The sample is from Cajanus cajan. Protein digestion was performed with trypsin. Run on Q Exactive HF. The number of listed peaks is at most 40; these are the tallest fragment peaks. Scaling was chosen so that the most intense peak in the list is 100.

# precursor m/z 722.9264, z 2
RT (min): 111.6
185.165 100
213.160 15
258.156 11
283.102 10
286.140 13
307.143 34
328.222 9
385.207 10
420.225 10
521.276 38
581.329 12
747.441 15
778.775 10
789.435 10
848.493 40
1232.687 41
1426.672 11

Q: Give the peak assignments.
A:
185.165  a2
213.160  b2
286.140  int(IGD)
307.143  y2
328.222  int(TLL)
385.207  b4
420.225  y3
521.276  y4
747.441  y6
848.493  y7
1232.687  y11

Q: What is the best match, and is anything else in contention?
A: VIGDLVTLLTLC[+57.0215]K (very high)

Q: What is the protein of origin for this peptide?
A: argininosuccinate lyase (KK1_009276, A0A151TST6), residues 324 to 336.

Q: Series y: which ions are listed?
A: y2, y3, y4, y6, y7 and y11.

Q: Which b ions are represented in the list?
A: b2 and b4.